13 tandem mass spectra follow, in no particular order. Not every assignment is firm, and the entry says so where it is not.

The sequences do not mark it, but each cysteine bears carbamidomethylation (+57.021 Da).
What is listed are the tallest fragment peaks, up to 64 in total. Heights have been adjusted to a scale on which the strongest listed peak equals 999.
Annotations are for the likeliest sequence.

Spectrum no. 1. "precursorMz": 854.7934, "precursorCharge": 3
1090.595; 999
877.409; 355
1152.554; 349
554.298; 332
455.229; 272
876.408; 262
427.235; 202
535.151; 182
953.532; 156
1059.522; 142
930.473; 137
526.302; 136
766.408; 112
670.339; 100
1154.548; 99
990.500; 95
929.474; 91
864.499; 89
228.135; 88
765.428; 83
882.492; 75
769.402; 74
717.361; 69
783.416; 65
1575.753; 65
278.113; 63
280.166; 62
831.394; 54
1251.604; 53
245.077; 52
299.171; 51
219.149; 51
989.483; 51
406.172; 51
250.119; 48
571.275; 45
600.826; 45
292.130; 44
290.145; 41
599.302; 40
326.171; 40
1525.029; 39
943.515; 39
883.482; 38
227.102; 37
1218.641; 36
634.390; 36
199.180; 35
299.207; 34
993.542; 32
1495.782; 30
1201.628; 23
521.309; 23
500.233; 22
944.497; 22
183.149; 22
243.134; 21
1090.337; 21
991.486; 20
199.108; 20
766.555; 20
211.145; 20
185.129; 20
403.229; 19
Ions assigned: 521.31 y4; 634.39 y5 +L; 765.43 y6 +M; 864.50 y7 +V; 993.54 y8 +E; 1090.60 y9 +P; 1218.64 y10 +Q; 1495.78 y12 +NY; 228.14 b3 +AVG; 571.28 b6 +VDE; 670.34 b7 +V; 769.40 b8 +V; 882.49 b9 +L; 953.53 b10 +A; 1201.63 y10-NH3; 600.83 y10-H2O 2+; 299.17 internal-AIN; 326.17 internal-PEV; 406.17 internal-NYQ
Candidate sequences:
1. AVGVDEVVLAINYQPEVMLNFLK picked at isotope +1 | probable
2. AVGVDEVVLAIN(+0.98)YQPEVMLNFLK | unlikely
PTMs: none | Share of listed intensity explained: 34% | Taxon: Arabidopsis thaliana | Measured neutral mass: 2561.358 Da (M+1 peak) | Stretches of unproven order: A1-G3, V4-E6, N12-Y13, N20-K23

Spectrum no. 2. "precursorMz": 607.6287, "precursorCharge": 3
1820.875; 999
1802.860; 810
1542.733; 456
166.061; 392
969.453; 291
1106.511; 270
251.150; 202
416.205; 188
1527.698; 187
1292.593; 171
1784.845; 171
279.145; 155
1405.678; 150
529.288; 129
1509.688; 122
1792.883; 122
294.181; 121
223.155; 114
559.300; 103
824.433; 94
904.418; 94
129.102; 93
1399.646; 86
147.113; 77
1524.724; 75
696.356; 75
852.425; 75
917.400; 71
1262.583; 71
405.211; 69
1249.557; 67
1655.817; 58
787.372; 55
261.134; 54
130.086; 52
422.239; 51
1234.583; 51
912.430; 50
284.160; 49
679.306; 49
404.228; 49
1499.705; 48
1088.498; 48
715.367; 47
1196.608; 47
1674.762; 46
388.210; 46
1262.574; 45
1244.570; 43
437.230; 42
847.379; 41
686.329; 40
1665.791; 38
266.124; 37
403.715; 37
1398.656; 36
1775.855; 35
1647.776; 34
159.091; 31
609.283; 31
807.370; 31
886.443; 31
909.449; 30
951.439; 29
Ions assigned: 147.11 y1 +K; 294.18 y2 +F; 422.24 y3 +Q; 559.30 y4 +H; 696.36 y5 +H; 912.43 y7 +SE; 969.45 y8 +G; 1106.51 y9 +H; 1292.59 y10 +W; 1405.68 y11 +I; 1542.73 y12 +H; 1655.82 y13 +I; 166.06 b1 +(+27.99)-H; 279.15 b2 +I; 416.21 b3 +H; 529.29 b4 +I; 715.37 b5 +W; 852.43 b6 +H; 909.45 b7 +G; 1262.58 b10 +SEH; 1399.65 b11 +H; 1527.70 b12 +Q; 1674.76 b13 +F; 129.10 y1-H2O; 130.09 y1-NH3; 404.23 y3-H2O; 405.21 y3-NH3; 951.44 y8-H2O; 1088.50 y9-H2O; 1524.72 y12-H2O; 261.13 b2-H2O; 1244.57 b10-H2O; 1509.69 b12-H2O; 251.15 a2; 388.21 a3; 824.43 a6; 1234.58 a10; 1499.71 a12; 1820.88 precursor; 266.12 internal-HQ; 437.23 internal-HIW; 159.09 imm. W
Candidate sequences:
1. (+27.99)-HIHIWHGSEHHQFK | probable
PTMs: formylation on the N-terminus | Mass error: -0.7 ppm | Share of listed intensity explained: 73% | Measured neutral mass: 1819.864 Da | Stretches of unproven order: S8-E9

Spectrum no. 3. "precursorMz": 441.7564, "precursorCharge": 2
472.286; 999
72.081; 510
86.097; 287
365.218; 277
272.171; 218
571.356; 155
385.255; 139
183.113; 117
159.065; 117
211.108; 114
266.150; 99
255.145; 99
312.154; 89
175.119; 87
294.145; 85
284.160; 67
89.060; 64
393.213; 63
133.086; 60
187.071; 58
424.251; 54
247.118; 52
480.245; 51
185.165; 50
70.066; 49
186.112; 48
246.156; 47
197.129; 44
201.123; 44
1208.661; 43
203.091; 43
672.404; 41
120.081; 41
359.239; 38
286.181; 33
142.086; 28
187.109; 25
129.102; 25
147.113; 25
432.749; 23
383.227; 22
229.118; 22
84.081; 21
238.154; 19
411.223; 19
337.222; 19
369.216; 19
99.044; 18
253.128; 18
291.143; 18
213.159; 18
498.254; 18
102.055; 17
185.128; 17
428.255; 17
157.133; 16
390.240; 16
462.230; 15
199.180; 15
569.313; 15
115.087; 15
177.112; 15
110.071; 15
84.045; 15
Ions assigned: 175.12 y1 +R; 385.26 y3 +PL; 472.29 y4 +S; 571.36 y5 +V; 286.18 y5 2+; 229.12 b2 +EV; 312.15 b3 +T(-18.01); 411.22 b4 +V; 498.25 b5 +S; 211.11 b2-H2O; 294.15 b3-H2O; 393.21 b4-H2O; 480.25 b5-H2O; 102.06 a1; 201.12 a2; 284.16 a3; 383.23 a4; 432.75 precursor-H2O 2+; 183.11 internal-VT(-18.01); 187.11 internal-VS; 70.07 imm. P; 72.08 imm. V; 84.05 imm. E-H2O; 86.10 imm. L/I
Candidate sequences:
1. EVT(-18.01)VSPLR | likely
Measured neutral mass: 881.498 Da

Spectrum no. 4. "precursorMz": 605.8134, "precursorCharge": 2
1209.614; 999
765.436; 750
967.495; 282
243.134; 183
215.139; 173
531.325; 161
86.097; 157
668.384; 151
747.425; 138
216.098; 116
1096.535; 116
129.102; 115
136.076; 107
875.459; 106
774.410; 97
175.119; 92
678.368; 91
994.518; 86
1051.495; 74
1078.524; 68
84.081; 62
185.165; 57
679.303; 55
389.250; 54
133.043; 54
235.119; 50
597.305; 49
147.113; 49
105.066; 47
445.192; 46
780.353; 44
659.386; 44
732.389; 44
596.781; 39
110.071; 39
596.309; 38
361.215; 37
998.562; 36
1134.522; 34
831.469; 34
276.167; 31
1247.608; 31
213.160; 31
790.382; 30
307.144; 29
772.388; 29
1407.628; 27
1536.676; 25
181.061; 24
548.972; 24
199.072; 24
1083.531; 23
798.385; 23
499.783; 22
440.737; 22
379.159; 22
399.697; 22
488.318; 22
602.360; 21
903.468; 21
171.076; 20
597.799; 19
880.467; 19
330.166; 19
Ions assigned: 175.12 y1 +R; 361.22 y3 +SV; 531.33 y5 +GL; 668.38 y6 +H; 765.44 y7 +P; 880.47 y8 +D; 440.74 y8 2+; 967.50 y9 +S; 1096.54 y10 +E; 243.13 b2 +LE; 330.17 b3 +S; 445.19 b4 +D; 679.30 b6 +PH; 747.43 y7-H2O; 1078.52 y10-H2O; 215.14 a2; 596.31 precursor-H2O 2+; 1209.61 precursor; 235.12 internal-PH; 86.10 imm. L/I; 110.07 imm. H
Candidate sequences:
1. LESDPHGLSVR picked at isotope +1 | confident
PTMs: none | Share of listed intensity explained: 65% | Measured neutral mass: 1209.612 Da (M+1 peak) | Stretches of unproven order: G7-L8, S9-V10

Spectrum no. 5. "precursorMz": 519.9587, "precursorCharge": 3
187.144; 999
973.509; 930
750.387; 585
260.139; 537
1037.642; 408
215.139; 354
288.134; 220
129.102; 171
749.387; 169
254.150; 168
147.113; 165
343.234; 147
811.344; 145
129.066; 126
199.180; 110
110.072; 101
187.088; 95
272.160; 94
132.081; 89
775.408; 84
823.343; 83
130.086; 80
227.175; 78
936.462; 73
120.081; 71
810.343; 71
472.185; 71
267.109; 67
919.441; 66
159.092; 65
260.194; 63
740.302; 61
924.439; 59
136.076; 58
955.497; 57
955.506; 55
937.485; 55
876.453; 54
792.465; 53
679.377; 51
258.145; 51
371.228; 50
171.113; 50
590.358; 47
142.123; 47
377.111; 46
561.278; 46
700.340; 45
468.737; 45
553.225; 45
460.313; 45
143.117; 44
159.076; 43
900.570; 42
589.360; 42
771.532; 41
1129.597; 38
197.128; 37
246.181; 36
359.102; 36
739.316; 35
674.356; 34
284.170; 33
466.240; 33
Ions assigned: 147.11 y1 +K; 284.17 y2 +H; 561.28 y4 +NY; 674.36 y5 +I; 775.41 y6 +T; 876.45 y7 +T; 973.51 y8 +P; 1129.60 y10 +GV; 215.14 b2 +TI; 129.10 y1-H2O; 130.09 y1-NH3; 955.50 y8-H2O; 197.13 b2-H2O; 187.14 a2; 254.15 internal-GVP; 258.15 internal-TGV; 272.16 internal-ITG; 371.23 internal-ITGV; 110.07 imm. H; 136.08 imm. Y
Candidate sequences:
1. TIITGVPTTINYHK | confident
PTMs: none | Mass error: -1.3 ppm | Share of listed intensity explained: 45% | Measured neutral mass: 1556.854 Da | Specificity: one end was not made by the enzyme | Stretches of unproven order: T1-I2, I3-T4, G5-V6, N11-Y12

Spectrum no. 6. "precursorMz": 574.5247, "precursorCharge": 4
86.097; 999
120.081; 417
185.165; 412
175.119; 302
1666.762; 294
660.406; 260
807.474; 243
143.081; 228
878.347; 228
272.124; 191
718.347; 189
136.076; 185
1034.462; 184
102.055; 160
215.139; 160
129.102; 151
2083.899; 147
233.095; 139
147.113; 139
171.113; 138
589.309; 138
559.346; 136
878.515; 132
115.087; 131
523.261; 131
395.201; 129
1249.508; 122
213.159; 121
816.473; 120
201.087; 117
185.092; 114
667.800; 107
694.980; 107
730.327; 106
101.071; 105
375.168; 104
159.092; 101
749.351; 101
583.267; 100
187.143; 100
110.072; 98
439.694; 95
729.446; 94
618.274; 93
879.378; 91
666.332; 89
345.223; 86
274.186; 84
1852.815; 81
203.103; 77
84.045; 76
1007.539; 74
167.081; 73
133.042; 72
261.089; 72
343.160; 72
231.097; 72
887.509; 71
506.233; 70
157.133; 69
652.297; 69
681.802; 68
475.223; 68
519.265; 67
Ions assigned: 175.12 y1 +R; 395.20 y3 +GY; 523.26 y4 +Q; 652.30 y5 +E; 749.35 y6 +P; 1852.82 y16; 618.27 y16 3+; 694.98 y18 3+ +TE; 213.16 b2 +LV; 1249.51 b11; 681.80 b12 2+ +L; 506.23 y4-NH3; 185.17 a2; 84.05 imm. E-H2O; 86.10 imm. L/I; 101.07 imm. Q; 102.06 imm. E; 110.07 imm. H; 136.08 imm. Y
Candidate sequences:
1. LVTEADGYQPHLIAPEQGYR with a potassium ion in place of a proton (+37.956 Da) (unlocalised) | possible
Measured neutral mass: 2294.070 Da

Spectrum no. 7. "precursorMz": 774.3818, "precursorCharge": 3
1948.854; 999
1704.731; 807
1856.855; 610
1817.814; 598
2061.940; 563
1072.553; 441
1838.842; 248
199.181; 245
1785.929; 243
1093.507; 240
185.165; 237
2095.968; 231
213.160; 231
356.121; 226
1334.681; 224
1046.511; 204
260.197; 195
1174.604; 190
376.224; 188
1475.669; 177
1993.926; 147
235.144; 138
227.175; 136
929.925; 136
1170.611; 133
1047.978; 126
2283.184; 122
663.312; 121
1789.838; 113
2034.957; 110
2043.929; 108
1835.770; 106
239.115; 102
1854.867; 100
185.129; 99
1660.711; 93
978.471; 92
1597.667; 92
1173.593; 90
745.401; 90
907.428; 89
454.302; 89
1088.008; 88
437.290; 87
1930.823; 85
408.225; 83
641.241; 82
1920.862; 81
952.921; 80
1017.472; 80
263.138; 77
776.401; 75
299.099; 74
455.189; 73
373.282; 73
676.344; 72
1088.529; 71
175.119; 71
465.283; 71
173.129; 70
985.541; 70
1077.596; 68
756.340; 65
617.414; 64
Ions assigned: 260.20 y2 +IK; 373.28 y3 +L; 617.41 y5 +IM; 1856.86 y16; 1993.93 y17 +H; 1047.98 y18 2+ +T; 227.18 b2 +II; 465.28 b4 +TH; 1475.67 b13; 1704.73 b15 +ND; 1817.81 b16 +I; 1948.85 b17 +M; 2061.94 b18 +L; 1088.01 b19 2+ +I; 1838.84 y16-H2O; 1930.82 b17-H2O; 2043.93 b18-H2O; 199.18 a2; 437.29 a4; 1920.86 a17; 239.12 internal-TH
Candidate sequences:
1. IITHPNFNGNTLDNDIMLIK + a potassium ion in place of a proton (+37.956 Da) (site open) | possible
Measured neutral mass: 2320.124 Da

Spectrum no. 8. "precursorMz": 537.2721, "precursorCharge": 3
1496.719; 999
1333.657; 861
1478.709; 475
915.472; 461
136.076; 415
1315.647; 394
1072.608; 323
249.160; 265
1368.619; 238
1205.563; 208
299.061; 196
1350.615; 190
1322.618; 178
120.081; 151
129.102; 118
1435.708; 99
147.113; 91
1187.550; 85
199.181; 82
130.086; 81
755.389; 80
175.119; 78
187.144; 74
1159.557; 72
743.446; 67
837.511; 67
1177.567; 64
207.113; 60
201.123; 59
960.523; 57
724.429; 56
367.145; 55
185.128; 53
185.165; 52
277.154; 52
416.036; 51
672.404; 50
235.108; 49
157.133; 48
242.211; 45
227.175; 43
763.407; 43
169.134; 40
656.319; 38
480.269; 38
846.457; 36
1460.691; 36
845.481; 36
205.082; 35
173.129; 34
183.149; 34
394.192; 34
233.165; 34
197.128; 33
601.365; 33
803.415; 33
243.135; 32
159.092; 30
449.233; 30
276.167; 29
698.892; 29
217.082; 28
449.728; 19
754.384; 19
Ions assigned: no ion series assigned
Candidate sequences: no peptide assigned
Measured neutral mass: 1608.794 Da

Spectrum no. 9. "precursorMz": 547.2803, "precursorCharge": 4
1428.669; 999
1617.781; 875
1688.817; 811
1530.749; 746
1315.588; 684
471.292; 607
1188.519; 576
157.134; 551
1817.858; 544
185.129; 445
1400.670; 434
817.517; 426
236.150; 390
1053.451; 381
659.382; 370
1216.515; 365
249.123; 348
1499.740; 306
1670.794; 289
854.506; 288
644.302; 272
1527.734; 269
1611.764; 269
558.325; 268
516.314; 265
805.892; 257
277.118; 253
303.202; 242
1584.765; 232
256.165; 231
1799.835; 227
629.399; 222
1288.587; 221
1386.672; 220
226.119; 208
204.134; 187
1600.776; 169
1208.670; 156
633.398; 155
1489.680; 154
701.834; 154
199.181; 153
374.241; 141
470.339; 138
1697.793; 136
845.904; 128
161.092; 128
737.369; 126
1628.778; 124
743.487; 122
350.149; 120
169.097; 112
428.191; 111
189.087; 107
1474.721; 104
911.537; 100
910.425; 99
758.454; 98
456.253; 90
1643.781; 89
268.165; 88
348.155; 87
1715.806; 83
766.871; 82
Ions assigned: no ion series assigned
Candidate sequences: no confident match
Measured neutral mass: 2185.092 Da

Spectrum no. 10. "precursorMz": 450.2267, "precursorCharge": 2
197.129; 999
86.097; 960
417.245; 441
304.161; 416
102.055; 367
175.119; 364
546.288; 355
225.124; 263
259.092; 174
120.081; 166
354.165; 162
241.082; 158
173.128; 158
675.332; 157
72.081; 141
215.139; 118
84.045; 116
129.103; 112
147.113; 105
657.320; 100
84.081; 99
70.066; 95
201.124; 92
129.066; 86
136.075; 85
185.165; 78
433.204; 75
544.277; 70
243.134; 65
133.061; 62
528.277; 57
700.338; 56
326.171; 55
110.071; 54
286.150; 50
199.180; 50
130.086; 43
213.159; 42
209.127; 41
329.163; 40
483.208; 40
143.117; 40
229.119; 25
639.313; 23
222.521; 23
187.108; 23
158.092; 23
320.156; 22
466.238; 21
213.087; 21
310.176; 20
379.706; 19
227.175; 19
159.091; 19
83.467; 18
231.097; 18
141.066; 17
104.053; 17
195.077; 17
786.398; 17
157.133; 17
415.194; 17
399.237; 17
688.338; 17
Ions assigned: 175.12 y1 +R; 304.16 y2 +E; 417.25 y3 +I; 546.29 y4 +E; 675.33 y5 +E; 225.12 b2 +LE(-18.01); 354.17 b3 +E; 483.21 b4 +E; 158.09 y1-NH3; 286.15 y2-H2O; 399.24 y3-H2O; 528.28 y4-H2O; 657.32 y5-H2O; 329.16 y5-H2O 2+; 197.13 a2; 326.17 a3; 213.09 internal-E(-18.01)E-CO; 215.14 internal-EI-CO; 231.10 internal-EE-CO; 241.08 internal-E(-18.01)E; 243.13 internal-EI; 259.09 internal-EE; 84.05 imm. E-H2O; 86.10 imm. L/I; 102.06 imm. E
Candidate sequences:
1. LE(-18.01)EEIER | possible
2. LE(-18.01)EELER | possible
Measured neutral mass: 898.439 Da

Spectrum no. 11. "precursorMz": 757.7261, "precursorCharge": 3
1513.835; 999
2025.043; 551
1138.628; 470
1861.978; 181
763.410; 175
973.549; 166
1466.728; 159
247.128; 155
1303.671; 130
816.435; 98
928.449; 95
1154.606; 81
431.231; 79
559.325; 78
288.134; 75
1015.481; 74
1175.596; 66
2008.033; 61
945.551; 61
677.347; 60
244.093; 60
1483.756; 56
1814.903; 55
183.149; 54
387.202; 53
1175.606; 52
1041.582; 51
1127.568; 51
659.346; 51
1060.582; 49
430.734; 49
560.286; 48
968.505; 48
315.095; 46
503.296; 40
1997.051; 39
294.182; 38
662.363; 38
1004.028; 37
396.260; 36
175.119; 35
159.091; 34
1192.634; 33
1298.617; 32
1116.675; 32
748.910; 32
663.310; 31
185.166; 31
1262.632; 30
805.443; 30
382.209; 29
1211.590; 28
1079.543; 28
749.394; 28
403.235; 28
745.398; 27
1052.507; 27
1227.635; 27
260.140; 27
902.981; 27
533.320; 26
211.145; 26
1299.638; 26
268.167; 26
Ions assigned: 247.13 y2 +LD; 677.35 y6; 805.44 y7 +K; 968.51 y8 +Y; 1211.59 y10 +DQ; 1298.62 y11 +S; 396.26 b4; 533.32 b5 +H; 662.36 b6 +E; 763.41 b7 +T; 382.21 b7 2+; 430.73 b8 2+ +P; 973.55 b9 +I; 1060.58 b10 +S; 1175.61 b11 +D; 1303.67 b12 +Q; 1466.73 b13 +Y; 902.98 b16 2+ +KPL; 1861.98 b17 +G; 2025.04 b18 +Y; 659.35 y6-H2O; 1079.54 y9-NH3; 745.40 b7-H2O; 2008.03 b18-NH3; 1004.03 b18-H2O 2+; 945.55 a9; 1997.05 a18; 183.15 internal-PL-CO; 211.15 internal-PL; 244.09 internal-DQ; 268.17 internal-GPL; 431.23 internal-PLGY
Candidate sequences:
1. KGPLHETPISDQYKPLGYLD | confident
PTMs: none | Mass error: -0.8 ppm | Share of listed intensity explained: 47% | Measured neutral mass: 2270.156 Da | Specificity: one end was not made by the enzyme | Stretches of unproven order: K1-L4, P15-L16, L19-D20

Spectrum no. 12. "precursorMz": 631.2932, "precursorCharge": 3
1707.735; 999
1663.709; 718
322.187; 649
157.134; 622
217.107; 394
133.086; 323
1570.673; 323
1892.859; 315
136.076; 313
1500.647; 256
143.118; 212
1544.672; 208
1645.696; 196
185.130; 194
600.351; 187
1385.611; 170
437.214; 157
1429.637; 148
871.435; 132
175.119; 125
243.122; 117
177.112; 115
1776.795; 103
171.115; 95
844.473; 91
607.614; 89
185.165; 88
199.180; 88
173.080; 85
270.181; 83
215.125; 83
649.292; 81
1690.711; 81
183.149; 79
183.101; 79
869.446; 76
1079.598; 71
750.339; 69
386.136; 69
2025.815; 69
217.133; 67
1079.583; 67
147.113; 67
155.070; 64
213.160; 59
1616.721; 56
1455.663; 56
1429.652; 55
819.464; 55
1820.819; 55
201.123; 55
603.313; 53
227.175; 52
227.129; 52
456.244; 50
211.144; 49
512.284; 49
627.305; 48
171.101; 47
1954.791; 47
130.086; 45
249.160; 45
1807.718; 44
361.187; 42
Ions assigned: 175.12 y1 +R; 322.19 y2 +F; 437.21 y3 +D; 649.29 y5 +PD; 750.34 y6 +T; 1544.67 y13; 1707.74 y14 +Y; 1820.82 y15 +L; 607.61 y15 3+; 185.13 b2 +AL; 1455.66 b13; 1570.67 b14 +D; 1690.71 y14-NH3; 157.13 a2; 199.18 internal-LL-CO; 227.18 internal-LL; 136.08 imm. Y
Candidate sequences:
1. ALYDAICALLTPDDFR + a potassium ion in place of a proton (+37.956 Da) (site open) | probable
Measured neutral mass: 1890.858 Da

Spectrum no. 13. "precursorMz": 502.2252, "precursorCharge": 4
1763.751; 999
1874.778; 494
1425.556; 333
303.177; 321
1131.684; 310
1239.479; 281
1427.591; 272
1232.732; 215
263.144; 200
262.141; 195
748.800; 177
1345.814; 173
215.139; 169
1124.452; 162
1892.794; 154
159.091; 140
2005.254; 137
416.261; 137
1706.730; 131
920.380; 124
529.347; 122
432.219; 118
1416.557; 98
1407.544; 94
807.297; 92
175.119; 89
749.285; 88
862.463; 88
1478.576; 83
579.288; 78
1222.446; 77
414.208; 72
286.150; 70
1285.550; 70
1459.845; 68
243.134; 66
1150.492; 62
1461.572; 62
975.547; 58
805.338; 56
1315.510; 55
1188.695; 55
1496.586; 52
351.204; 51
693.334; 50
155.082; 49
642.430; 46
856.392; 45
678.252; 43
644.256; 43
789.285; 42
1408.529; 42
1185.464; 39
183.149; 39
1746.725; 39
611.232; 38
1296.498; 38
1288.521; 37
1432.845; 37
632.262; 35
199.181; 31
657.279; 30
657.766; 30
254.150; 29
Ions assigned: 175.12 y1 +R; 303.18 y2 +Q; 432.22 y3 +E; 579.29 y4 +F; 693.33 y5 +N; 856.39 y6 +Y; 1239.48 y9 +D(+37.95)VM; 1425.56 y10 +W; 1496.59 y11 +A; 748.80 y11 2+; 805.34 y12 2+ +I; 1706.73 y13 +P; 1763.75 y14 +G; 1892.79 y15 +E; 243.13 b2 +LE; 920.38 b8; 1150.49 b10 +VM; 1427.59 b12 +YN; 286.15 y2-NH3; 414.21 y3-H2O; 1222.45 y9-NH3; 611.23 y9-H2O 2+; 1407.54 y10-H2O; 1408.53 y10-NH3; 1478.58 y11-H2O; 1746.73 y14-NH3; 1874.78 y15-H2O; 215.14 a2; 155.08 internal-GP; 159.09 imm. W
Candidate sequences:
1. LEGPIAWDVMYNFEQR, carrying a calcium ion in place of two protons (+37.947 Da) at an undetermined site | probable
Measured neutral mass: 2004.872 Da

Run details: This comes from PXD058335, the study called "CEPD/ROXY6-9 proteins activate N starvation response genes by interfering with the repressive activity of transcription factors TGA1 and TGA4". Sample origin: Arabidopsis thaliana. The protease here was trypsin. Run on Q Exactive HF. Fragment m/z values are singly charged equivalents where a charge could be assigned, and as recorded otherwise.